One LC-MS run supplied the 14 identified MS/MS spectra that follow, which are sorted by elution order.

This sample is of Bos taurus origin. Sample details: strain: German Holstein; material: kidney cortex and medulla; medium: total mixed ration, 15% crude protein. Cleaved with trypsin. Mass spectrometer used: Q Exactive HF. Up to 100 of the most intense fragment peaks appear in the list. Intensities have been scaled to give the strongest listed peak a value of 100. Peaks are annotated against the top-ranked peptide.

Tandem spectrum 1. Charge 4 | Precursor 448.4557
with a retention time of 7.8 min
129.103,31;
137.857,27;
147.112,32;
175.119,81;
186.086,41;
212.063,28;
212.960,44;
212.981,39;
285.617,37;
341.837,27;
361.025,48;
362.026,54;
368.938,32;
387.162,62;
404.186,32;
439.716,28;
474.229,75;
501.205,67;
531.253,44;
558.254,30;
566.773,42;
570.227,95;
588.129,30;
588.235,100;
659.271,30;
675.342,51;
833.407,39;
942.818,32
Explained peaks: 175.119 -> y1; 675.342 -> y5; 833.407 -> y7; 474.229 -> y8^2+; 531.253 -> y9^2+; 566.773 -> y10^2+; 387.162 -> b3; 501.205 -> b4; 588.235 -> b5; 659.271 -> b6; 558.254 -> y10-NH3^2+; 570.227 -> b5-H2O; 285.617 -> b5-H2O^2+; 186.086 -> internal AN
Candidate: RDDNSAANNSANEKER [very strong, 99%]
Modified residues: none
Formula: C67H111N27O31
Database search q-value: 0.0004
Source protein: Eukaryotic translation initiation factor 4 gamma 2 (EIF4G2, Q95L46)

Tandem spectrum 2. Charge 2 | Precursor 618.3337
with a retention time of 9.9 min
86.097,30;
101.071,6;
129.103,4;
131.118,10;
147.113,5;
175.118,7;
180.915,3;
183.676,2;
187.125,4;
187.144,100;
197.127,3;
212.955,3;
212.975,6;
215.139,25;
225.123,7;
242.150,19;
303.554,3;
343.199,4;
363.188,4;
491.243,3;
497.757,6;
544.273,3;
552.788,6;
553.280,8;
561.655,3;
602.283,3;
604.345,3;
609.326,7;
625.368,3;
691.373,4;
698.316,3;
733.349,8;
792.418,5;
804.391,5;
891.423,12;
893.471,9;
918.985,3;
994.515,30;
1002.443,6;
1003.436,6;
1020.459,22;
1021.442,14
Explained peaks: 175.118 -> y1; 604.345 -> y5; 691.373 -> y6; 792.418 -> y7; 893.471 -> y8; 994.515 -> y9; 497.757 -> y9^2+; 242.150 -> b2; 343.199 -> b3; 552.788 -> y10-H2O^2+; 553.280 -> y10-NH3^2+; 225.123 -> b2-NH3; 609.326 -> precursor-H2O^2+; 86.097 -> Imm-L/I; 101.071 -> Imm-Q
Candidate: IQTTTSSVKDR [very strong, 99%]
Modified residues: none
Formula: C50H90N16O20
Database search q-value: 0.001
Source protein: NADPH--cytochrome P450 reductase (POR, Q3SYT8)
Likely co-fragmented peptide: TIESANQQTDK (2+, m/z 617.80): 147.113 -> y1; 215.139 -> b2; 363.188 -> y3; 491.243 -> y4; 733.349 -> y6; 1020.459 -> y9

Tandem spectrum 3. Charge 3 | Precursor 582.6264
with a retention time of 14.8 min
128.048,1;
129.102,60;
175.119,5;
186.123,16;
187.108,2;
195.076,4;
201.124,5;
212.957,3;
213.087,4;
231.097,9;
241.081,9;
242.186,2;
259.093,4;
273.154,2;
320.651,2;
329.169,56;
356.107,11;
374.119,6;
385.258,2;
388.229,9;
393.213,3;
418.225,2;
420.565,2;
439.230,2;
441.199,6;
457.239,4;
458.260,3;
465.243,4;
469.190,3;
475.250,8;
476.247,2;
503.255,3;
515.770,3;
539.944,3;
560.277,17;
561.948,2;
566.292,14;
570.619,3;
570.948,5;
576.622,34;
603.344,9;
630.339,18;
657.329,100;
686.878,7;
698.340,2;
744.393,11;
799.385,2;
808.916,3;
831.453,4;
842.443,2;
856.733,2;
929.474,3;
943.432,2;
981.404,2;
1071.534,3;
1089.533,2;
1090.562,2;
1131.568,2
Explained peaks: 175.119 -> y1; 388.229 -> y3; 503.255 -> y4; 560.277 -> y5; 657.329 -> y6; 329.169 -> y6^2+; 393.213 -> y7^2+; 842.443 -> y8; 929.474 -> y9; 465.243 -> y9^2+; 515.770 -> y10^2+; 1131.568 -> y11; 566.292 -> y11^2+; 630.339 -> y12^2+; 686.878 -> y13^2+; 744.393 -> y14^2+; 808.916 -> y15^2+; 259.093 -> b2; 374.119 -> b3; 1089.533 -> b10; 320.651 -> y6-NH3^2+; 241.081 -> b2-H2O; 356.107 -> b3-H2O; 469.190 -> b4-H2O; 698.340 -> b6-H2O; 799.385 -> b7-H2O; 943.432 -> b9-H2O; 1071.534 -> b10-H2O; 231.097 -> a2; 576.622 -> precursor-H2O^3+; 186.123 -> internal GK; 242.186 -> internal IK; 273.154 -> internal SGK; 458.260 -> internal DIKT
Candidate: EEDIKTTSGKPGDNVR [very strong, 99%]
Modified residues: none
Formula: C71H120N22O29
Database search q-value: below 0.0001
Source protein: Succinyl-CoA:3-ketoacid-coenzyme A transferase (OXCT1, A0A3Q1LIX4)

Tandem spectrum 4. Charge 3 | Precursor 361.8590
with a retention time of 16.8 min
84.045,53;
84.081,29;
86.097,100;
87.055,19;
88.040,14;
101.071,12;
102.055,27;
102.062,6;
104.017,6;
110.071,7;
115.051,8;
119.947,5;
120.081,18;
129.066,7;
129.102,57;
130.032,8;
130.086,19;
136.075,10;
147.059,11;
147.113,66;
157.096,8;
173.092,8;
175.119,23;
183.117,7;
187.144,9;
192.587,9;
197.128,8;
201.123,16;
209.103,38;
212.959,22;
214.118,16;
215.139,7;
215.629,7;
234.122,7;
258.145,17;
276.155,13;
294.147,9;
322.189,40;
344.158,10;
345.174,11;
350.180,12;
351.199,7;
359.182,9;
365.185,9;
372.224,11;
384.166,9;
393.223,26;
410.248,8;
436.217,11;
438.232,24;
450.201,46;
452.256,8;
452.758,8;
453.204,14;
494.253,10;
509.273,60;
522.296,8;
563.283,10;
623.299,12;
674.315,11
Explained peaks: 147.113 -> y1; 276.155 -> y2; 450.201 -> y3; 563.283 -> y4; 438.232 -> y7^2+; 209.103 -> b2; 322.189 -> b3; 393.223 -> b4; 129.102 -> y1-H2O; 130.086 -> y1-NH3; 258.145 -> y2-H2O; 674.315 -> y5-NH3; 84.045 -> Imm-E-H2O; 84.081 -> Imm-K-NH3; 86.097 -> Imm-L/I; 101.071 -> Imm-Q; 102.055 -> Imm-E; 110.071 -> Imm-H
Candidate: AHIAQLC[+71.0371]EK [very strong, 99%]
Modified residues: propionamide on C7
Formula: C46H78N14O14S
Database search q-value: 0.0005
Source protein: Clathrin heavy chain 1 (CLTC, P49951)

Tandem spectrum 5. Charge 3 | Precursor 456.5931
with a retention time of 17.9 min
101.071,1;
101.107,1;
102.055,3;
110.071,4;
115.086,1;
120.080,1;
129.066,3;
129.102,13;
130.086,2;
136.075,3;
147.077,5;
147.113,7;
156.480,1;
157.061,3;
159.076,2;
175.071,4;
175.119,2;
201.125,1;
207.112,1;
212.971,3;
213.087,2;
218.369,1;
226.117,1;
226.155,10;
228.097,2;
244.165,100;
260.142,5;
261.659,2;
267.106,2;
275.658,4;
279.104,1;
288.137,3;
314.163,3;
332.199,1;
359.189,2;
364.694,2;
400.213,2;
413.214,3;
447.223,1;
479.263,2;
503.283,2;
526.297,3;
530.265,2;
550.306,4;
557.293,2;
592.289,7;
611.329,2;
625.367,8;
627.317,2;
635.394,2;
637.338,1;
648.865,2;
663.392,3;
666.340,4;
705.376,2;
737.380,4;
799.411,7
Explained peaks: 147.113 -> y1; 592.289 -> y5; 705.376 -> y6; 648.865 -> y11^2+; 550.306 -> b5; 275.658 -> b5^2+; 663.392 -> b6; 332.199 -> b6^2+; 611.329 -> b11^2+; 129.102 -> y1-H2O; 130.086 -> y1-NH3; 288.137 -> y5-NH3^2+; 635.394 -> a6; 101.071 -> Imm-Q; 101.107 -> Imm-K
Candidate: APRPQLLSDKDK [strong, 90%]
Modified residues: none
Formula: C59H102N18O19
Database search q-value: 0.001
Source protein: leucine--tRNA ligase (LARS2, E1B768)
Likely co-fragmented peptide: LC[+71.0371]VLHEK (2+, m/z 456.75): 413.214 -> y3; 526.297 -> y4; 625.367 -> y5; 799.411 -> y6

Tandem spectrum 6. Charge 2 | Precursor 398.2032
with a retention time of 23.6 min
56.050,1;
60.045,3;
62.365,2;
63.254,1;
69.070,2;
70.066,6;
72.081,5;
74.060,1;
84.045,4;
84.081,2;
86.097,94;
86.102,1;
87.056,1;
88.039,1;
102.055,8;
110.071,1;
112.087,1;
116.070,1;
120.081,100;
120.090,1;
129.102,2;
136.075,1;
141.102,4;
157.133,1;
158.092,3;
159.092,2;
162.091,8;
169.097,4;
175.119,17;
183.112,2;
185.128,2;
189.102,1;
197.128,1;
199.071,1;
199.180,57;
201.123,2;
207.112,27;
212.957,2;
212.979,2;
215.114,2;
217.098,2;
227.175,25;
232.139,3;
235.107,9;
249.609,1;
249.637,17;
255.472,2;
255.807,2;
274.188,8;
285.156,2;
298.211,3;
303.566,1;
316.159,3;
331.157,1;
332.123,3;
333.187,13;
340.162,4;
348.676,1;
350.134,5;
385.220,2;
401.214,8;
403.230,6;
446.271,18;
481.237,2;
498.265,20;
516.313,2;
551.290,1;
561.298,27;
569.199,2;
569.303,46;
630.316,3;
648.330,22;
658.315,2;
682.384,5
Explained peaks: 175.119 -> y1; 232.139 -> y2; 333.187 -> y3; 446.271 -> y4; 561.298 -> y5; 648.330 -> y6; 235.107 -> b2; 350.134 -> b3; 158.092 -> y1-NH3; 215.114 -> y2-NH3; 316.159 -> y3-NH3; 630.316 -> y6-H2O; 217.098 -> b2-H2O; 332.123 -> b3-H2O; 207.112 -> a2; 60.045 -> Imm-S; 74.060 -> Imm-T; 86.097 -> Imm-L/I; 88.039 -> Imm-D; 112.087 -> Imm-R-NH3; 120.081 -> Imm-F
Candidate: FSDITGR [very strong, 99%]
Modified residues: none
Formula: C34H54N10O12
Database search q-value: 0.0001
Source protein: Dysferlin (DYSF, A6QQP7)
Likely co-fragmented peptide: IIAPPER (2+, m/z 398.24): 227.175 -> b2; 298.211 -> b3; 401.214 -> y3; 498.265 -> y4; 569.303 -> y5; 682.384 -> y6

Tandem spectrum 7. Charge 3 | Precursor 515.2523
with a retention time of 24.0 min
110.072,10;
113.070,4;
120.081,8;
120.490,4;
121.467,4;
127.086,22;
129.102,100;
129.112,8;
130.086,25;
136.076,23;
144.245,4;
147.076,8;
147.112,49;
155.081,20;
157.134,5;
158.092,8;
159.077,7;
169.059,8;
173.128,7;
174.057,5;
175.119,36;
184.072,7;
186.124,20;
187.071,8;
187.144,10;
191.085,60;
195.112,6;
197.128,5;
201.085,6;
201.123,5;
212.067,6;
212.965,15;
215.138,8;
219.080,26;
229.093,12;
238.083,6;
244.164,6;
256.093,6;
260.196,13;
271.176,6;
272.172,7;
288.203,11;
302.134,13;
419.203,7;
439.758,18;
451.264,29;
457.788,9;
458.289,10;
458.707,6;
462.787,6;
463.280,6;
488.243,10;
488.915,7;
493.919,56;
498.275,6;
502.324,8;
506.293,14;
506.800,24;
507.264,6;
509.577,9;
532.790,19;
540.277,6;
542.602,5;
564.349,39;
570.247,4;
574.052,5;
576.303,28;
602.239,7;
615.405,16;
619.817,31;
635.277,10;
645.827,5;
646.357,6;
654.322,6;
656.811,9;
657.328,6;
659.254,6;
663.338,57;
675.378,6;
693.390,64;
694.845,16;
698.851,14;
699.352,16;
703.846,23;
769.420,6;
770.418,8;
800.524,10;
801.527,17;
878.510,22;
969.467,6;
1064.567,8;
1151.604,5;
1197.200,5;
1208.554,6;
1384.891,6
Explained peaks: 175.119 -> y1; 288.203 -> y2; 451.264 -> y3; 564.349 -> y4; 693.390 -> y5; 878.510 -> y7; 439.758 -> y7^2+; 1064.567 -> y9; 532.790 -> y9^2+; 1151.604 -> y10; 576.303 -> y10^2+; 619.817 -> y11^2+; 663.338 -> y12^2+; 698.851 -> y13^2+; 219.080 -> b2; 158.092 -> y1-NH3; 271.176 -> y2-NH3; 675.378 -> y5-H2O; 155.081 -> b2-CH4SO; 602.239 -> b7-CH4SO; 191.085 -> a2; 493.919 -> precursor-CH4SO^3+; 509.577 -> precursor-NH3^3+; 129.112 -> Imm-R; 136.076 -> Imm-Y; 699.352 -> y13^2+ iso1
Candidate: M[+15.9949]ASSSGEGKELYLR [very strong, 99%]
Modified residues: oxidation on M1
Formula: C64H106N18O24S
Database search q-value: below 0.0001

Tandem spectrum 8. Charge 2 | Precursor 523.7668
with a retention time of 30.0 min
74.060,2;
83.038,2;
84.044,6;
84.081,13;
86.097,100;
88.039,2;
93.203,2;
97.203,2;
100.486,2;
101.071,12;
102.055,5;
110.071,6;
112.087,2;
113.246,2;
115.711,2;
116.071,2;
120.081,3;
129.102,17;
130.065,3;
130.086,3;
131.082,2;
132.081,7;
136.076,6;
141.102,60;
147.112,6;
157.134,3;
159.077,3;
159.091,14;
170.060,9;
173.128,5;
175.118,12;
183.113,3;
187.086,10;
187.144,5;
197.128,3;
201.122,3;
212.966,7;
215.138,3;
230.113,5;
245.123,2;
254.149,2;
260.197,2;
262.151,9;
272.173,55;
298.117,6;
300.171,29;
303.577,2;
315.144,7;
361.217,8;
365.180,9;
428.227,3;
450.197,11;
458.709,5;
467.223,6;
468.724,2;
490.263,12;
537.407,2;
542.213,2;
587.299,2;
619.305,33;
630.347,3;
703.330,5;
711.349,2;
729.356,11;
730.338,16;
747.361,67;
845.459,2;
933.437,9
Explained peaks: 175.118 -> y1; 262.151 -> y2; 361.217 -> y3; 490.263 -> y4; 619.305 -> y5; 747.361 -> y6; 933.437 -> y7; 467.223 -> y7^2+; 300.171 -> b2; 428.227 -> b3; 245.123 -> y2-NH3; 729.356 -> y6-H2O; 730.338 -> y6-NH3; 365.180 -> y6-H2O^2+; 458.709 -> y7-NH3^2+; 272.173 -> a2; 315.144 -> internal WQ; 84.044 -> Imm-E-H2O; 86.097 -> Imm-L/I; 101.071 -> Imm-Q; 102.055 -> Imm-E; 112.087 -> Imm-R-NH3; 159.091 -> Imm-W
Candidate: IWQEEVSR [very strong, 99%]
Modified residues: none
Formula: C46H71N13O15
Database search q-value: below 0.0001
Source protein: WASH complex subunit 5 (WASHC5, A0A3Q1MD22)

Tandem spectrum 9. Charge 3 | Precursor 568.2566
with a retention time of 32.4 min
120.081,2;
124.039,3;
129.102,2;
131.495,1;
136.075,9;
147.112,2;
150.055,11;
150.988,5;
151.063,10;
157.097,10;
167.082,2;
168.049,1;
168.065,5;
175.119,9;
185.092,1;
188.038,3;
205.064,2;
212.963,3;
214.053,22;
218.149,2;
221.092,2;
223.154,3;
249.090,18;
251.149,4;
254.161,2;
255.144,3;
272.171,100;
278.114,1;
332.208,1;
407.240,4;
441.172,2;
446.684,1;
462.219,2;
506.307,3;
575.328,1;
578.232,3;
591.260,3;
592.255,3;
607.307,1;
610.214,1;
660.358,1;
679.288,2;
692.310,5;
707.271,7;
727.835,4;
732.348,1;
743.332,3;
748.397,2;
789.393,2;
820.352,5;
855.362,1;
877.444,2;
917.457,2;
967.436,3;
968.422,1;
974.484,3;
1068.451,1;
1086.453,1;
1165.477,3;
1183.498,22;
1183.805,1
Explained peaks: 175.119 -> y1; 272.171 -> y2; 748.397 -> y6; 877.444 -> y7; 727.835 -> y13^2+; 249.090 -> b2; 254.161 -> y2-H2O; 255.144 -> y2-NH3; 185.092 -> b2-CH4SO; 221.092 -> a2; 441.172 -> internal PGGND; 578.232 -> internal PGGNDH; 120.081 -> Imm-F
Candidate: TM[+15.9949]PGGNDHEIFTDPR [strong, 90%]
Modified residues: oxidation on M2
Formula: C71H107N21O26S
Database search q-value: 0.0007
Source protein: Phosphomannomutase 2 (PMM2, Q3SZJ9)

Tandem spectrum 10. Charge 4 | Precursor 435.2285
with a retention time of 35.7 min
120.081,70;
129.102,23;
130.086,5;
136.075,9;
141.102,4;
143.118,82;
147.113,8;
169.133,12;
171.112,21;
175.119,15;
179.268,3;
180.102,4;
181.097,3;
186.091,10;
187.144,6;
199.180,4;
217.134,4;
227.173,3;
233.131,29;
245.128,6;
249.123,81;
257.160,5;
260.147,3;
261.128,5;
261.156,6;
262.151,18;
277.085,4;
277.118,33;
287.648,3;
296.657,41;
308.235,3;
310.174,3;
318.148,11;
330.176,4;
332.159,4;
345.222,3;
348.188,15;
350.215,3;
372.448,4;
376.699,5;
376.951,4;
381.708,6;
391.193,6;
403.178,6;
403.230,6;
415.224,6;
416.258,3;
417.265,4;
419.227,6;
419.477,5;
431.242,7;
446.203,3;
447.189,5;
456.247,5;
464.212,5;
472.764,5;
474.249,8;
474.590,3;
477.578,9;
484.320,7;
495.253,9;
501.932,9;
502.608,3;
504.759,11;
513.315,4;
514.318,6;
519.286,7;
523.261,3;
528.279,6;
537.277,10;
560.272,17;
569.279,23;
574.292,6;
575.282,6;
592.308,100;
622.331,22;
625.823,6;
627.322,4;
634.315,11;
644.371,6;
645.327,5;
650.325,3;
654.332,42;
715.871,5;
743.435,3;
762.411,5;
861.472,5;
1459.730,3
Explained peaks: 175.119 -> y1; 262.151 -> y2; 391.193 -> y3; 519.286 -> y4; 260.147 -> y4^2+; 634.315 -> y5; 762.411 -> y6; 381.708 -> y6^2+; 861.472 -> y7; 431.242 -> y7^2+; 504.759 -> y8^2+; 569.279 -> y9^2+; 625.823 -> y10^2+; 654.332 -> y11^2+; 474.249 -> y12^3+; 523.261 -> y13^3+; 171.112 -> b2; 318.148 -> b3; 537.277 -> y9-CH4SO^2+; 560.272 -> y9-H2O^2+; 622.331 -> y11-CH4SO^2+; 645.327 -> y11-H2O^2+; 143.118 -> a2; 419.227 -> precursor-CH4SO^4+; 447.189 -> internal GIEM[+15.9949]; 419.477 -> precursor-CH4SO^4+ iso1
Candidate: GLM[+15.9949]IGIEM[+15.9949]VKDKESR [very strong, 99%]
Modified residues: oxidation on M3 and oxidation on M8
Formula: C72H128N20O25S2
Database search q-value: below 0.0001
Source protein: Alanine--glyoxylate aminotransferase 2, mitochondrial (AGXT2, Q17QF0)
Likely co-fragmented peptide: HVLPPGDAPAGLR (3+, m/z 433.91): 345.222 -> y3; 350.215 -> b3; 416.258 -> y4; 513.315 -> y5

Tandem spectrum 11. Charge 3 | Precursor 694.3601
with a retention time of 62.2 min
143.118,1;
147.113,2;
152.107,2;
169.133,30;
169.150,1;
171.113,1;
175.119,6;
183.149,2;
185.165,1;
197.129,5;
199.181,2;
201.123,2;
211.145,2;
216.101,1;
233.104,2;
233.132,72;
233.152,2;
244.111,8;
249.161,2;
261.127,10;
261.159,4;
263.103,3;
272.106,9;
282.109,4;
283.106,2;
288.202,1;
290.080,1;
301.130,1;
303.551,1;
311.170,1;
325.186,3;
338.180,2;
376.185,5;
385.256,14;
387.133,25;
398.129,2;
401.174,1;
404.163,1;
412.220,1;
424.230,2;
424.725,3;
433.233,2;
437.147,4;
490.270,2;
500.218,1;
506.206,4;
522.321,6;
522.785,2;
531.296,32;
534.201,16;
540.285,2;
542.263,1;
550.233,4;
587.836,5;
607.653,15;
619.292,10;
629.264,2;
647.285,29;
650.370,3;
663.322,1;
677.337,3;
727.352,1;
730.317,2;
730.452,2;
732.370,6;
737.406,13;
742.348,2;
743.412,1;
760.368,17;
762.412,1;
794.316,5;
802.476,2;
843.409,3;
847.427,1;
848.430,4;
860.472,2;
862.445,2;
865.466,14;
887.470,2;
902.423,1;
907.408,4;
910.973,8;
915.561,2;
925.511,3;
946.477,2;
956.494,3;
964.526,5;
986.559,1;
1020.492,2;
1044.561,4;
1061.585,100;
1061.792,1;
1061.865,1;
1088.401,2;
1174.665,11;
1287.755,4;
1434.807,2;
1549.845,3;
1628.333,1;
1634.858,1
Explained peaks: 175.119 -> y1; 288.202 -> y2; 385.256 -> y3; 522.321 -> y4; 650.370 -> y5; 737.406 -> y6; 865.466 -> y7; 433.233 -> y7^2+; 964.526 -> y8; 1061.585 -> y9; 531.296 -> y9^2+; 1174.665 -> y10; 587.836 -> y10^2+; 1287.755 -> y11; 1434.807 -> y12; 1549.845 -> y13; 862.445 -> y14^2+; 910.973 -> y15^2+; 607.653 -> y15^3+; 261.127 -> b2; 794.316 -> b6; 907.408 -> b7; 1020.492 -> b8; 848.430 -> y7-NH3; 424.230 -> y7-H2O^2+; 424.725 -> y7-NH3^2+; 1044.561 -> y9-NH3; 522.785 -> y9-NH3^2+; 197.129 -> b2-CH4SO; 730.317 -> b6-CH4SO; 843.409 -> b7-CH4SO; 956.494 -> b8-CH4SO; 233.132 -> a2; 183.149 -> internal IP-CO; 211.145 -> internal IP; 244.111 -> internal PC[+71.0371]-CO; 261.159 -> internal FL; 263.103 -> internal DF; 272.106 -> internal PC[+71.0371]; 290.080 -> internal C[+71.0371]D; 325.186 -> internal PVQ; 376.185 -> internal DFL; 387.133 -> internal PC[+71.0371]D; 412.220 -> internal PVQS; 437.147 -> internal C[+71.0371]DF; 500.218 -> internal IPC[+71.0371]D; 534.201 -> internal PC[+71.0371]DF; 550.233 -> internal C[+71.0371]DFL; 647.285 -> internal PC[+71.0371]DFL; 677.337 -> internal PVQSQH; 760.368 -> internal PC[+71.0371]DFLI
Candidate: M[+15.9949]IPC[+71.0371]DFLIPVQSQHPIR [very strong, 99%]
Modified residues: oxidation on M1 and propionamide on C4
Formula: C93H149N25O25S2
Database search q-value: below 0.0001
Source protein: Glucose-6-phosphate isomerase (GPI, Q3ZBD7)

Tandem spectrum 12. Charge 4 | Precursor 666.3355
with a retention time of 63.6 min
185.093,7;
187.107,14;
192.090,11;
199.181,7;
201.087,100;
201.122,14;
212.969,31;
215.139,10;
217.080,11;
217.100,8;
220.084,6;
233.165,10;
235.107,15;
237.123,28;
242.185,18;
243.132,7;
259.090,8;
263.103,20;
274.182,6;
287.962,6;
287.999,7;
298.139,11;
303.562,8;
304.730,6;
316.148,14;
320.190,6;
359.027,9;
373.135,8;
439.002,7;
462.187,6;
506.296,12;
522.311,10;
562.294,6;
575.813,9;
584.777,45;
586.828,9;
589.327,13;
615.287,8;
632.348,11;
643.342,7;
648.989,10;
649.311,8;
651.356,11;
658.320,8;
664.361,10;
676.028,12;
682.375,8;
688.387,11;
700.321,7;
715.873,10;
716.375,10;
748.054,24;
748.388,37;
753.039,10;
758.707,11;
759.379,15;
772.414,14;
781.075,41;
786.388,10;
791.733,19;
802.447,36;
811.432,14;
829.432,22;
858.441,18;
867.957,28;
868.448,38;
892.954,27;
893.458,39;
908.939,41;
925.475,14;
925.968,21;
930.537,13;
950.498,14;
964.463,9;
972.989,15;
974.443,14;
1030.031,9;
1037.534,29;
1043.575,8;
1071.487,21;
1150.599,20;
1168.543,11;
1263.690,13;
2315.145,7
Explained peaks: 589.327 -> y5; 688.387 -> y6; 802.447 -> y7; 930.537 -> y8; 522.311 -> y9^2+; 586.828 -> y10^2+; 651.356 -> y11^2+; 715.873 -> y12^2+; 772.414 -> y13^2+; 201.087 -> b2; 242.185 -> y2-H2O; 716.375 -> y12^2+ iso1
Candidate: AELAESKC[+71.0371]SELEEELKNVTNNLK [strong, 90%]
Modified residues: propionamide on C8
Formula: C111H188N30O43S
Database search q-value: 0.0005
Source protein: Tropomyosin alpha-3 chain (TPM3, Q5KR47)

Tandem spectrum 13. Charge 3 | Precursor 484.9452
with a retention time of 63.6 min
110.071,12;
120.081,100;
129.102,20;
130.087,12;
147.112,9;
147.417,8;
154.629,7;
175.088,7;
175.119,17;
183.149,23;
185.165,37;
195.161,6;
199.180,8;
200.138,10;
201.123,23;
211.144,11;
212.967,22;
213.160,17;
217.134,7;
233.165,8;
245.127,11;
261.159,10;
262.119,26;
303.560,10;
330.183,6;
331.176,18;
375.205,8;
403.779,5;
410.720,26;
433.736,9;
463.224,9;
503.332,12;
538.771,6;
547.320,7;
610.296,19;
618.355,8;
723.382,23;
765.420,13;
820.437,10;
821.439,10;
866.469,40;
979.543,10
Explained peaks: 175.119 -> y1; 503.332 -> y4; 618.355 -> y5; 765.420 -> y6; 866.469 -> y7; 433.736 -> y7^2+; 979.543 -> y8; 213.160 -> b2; 200.138 -> y3-NH3^2+; 185.165 -> a2; 201.123 -> internal SI; 233.165 -> internal LF-CO; 261.159 -> internal LF; 262.119 -> internal FN; 120.081 -> Imm-F
Candidate: VLFNITFDSIKR [very strong, 99%]
Modified residues: none
Formula: C68H109N17O18
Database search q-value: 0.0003
Source protein: Chaperone Ric-8A (RIC8A, Q5E9J8)

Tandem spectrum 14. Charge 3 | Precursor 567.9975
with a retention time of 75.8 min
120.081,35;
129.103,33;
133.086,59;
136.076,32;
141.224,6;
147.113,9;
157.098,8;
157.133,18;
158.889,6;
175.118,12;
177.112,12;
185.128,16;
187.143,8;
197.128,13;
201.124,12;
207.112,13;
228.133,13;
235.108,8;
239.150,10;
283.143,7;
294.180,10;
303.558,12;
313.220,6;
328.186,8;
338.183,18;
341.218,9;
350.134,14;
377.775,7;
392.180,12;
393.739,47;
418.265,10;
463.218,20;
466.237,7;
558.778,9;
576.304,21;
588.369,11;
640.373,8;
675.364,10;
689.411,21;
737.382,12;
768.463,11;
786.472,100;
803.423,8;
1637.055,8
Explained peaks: 147.113 -> y1; 418.265 -> y4; 588.369 -> y6; 689.411 -> y7; 786.472 -> y8; 393.739 -> y8^2+; 185.128 -> b2; 463.218 -> b4; 576.304 -> b5; 675.364 -> b6; 803.423 -> b7; 129.103 -> y1-H2O; 201.124 -> y4-NH3^2+; 768.463 -> y8-H2O; 157.133 -> a2; 207.112 -> internal AY-CO; 228.133 -> internal VQ; 235.108 -> internal AY; 328.186 -> internal DIV; 341.218 -> internal IVQ; 350.134 -> internal AYD; 392.180 -> internal YDI; 136.076 -> Imm-Y
Candidate: LAYDIVQLPTGLTGIK [very strong, 99%]
Modified residues: none
Formula: C79H132N18O23
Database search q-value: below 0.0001
Source protein: Heat shock 70 kDa protein 4 (HSPA4, E1BBY7)